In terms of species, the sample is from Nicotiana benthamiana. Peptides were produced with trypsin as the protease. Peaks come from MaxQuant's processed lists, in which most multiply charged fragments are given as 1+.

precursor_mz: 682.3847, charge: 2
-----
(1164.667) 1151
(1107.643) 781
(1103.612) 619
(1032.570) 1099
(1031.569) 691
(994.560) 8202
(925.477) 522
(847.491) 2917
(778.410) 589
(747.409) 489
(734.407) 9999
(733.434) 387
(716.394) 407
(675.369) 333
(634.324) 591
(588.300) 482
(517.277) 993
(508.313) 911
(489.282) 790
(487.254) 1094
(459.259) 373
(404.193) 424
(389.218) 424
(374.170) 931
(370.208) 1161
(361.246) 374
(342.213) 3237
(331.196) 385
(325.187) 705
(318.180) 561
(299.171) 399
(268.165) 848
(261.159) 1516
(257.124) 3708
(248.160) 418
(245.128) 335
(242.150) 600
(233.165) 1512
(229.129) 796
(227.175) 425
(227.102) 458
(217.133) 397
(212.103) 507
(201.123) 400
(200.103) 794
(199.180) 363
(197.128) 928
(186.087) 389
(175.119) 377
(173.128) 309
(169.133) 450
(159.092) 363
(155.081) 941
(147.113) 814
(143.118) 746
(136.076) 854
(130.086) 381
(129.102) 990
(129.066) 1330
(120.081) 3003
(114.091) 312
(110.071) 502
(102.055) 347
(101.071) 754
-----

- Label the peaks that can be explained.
  101.071  a2
102.055  Imm-E
120.081  Imm-F
129.066  b2
129.102  y1-H2O
130.086  y1-NH3
147.113  y1
200.103  b3
227.102  int(PE)
229.129  a4
233.165  int(IF-CO)
242.150  int(AGI)
248.160  y2
257.124  b4
261.159  int(IF)
318.180  int(GIF)
342.213  a5
361.246  y3
370.208  b5
374.170  int(PEF)
389.218  int(AGIF)
487.254  int(FIPE)
489.282  a6
508.313  y4
517.277  b6
588.300  int(PEFLT)
716.394  y6-H2O
734.407  y6
847.491  y7
994.560  y8
1107.643  y9
1164.667  y10

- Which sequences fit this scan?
  GAAGIFIPEFLTK
How sure: confident

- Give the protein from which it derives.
  Chlorophyll a-b binding protein, chloroplastic (LOC104223932, A0A1U7W986, Nicotiana sylvestris), residues 117 to 129; it is shared, with other genes numbering 2.

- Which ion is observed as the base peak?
  m/z 734.407 is identified as y6, representing the last 6 residues (PEFLTK), charge 1+.

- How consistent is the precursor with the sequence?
  Theory gives m/z 682.3846; the error is then +0.1 ppm.

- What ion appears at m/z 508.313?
  Peak m/z 508.313 -> y4: the last 4 residues (FLTK), charge 1+.